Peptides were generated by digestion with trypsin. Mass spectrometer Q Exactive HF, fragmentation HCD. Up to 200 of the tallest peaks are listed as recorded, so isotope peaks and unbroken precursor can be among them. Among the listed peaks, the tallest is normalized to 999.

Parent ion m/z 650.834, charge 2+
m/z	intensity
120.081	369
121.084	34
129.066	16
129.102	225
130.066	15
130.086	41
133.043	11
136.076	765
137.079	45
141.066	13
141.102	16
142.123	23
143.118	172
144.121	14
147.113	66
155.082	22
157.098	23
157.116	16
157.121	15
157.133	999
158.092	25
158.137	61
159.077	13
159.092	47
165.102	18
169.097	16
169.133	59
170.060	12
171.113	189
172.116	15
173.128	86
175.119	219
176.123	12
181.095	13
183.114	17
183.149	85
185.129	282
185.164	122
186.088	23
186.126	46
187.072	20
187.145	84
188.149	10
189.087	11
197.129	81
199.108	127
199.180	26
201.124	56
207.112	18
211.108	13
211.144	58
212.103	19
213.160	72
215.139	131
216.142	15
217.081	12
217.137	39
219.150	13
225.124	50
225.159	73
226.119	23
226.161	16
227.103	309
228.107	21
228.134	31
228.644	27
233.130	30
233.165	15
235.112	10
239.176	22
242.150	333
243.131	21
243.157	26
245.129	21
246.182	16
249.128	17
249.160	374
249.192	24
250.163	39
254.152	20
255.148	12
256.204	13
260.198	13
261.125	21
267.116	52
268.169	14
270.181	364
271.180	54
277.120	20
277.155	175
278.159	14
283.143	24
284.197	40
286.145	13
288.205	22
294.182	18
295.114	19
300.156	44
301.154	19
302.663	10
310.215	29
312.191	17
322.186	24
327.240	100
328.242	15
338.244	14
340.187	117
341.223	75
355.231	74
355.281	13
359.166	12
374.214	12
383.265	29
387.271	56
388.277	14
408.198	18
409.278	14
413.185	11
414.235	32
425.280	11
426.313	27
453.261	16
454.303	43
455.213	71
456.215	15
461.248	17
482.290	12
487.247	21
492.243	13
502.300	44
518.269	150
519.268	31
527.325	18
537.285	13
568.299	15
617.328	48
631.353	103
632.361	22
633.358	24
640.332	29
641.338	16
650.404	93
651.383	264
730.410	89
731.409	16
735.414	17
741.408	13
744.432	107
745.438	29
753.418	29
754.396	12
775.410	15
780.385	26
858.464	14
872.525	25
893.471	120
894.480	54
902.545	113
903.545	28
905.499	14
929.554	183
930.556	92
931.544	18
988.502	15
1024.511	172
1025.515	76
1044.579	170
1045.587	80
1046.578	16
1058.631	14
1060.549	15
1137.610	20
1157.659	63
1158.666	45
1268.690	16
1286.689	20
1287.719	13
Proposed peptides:
* YLMYLDDVIR, 99%
Intensity explained: 23% | Bond coverage: 9 of 9 | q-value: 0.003 | Termini: one end was not made by the enzyme
Assignments:
136.08  Imm-Y
137.08  Imm-Y iso1
158.09  y1-NH3+
175.12  y1+
176.12  y1+ iso1
249.16  a2+
250.16  a2+ iso1
271.18  y2-NH3+
277.16  b2+
278.16  b2+ iso1
288.21  y2+
300.16  y5-H2O++
387.27  y3+
388.28  y3+ iso1
408.20  b3+
502.30  y4+
617.33  y5+
730.41  y6+
731.41  y6+ iso1
893.47  y7+
894.48  y7+ iso1
1024.51  y8+
1025.52  y8+ iso1
1137.61  y9+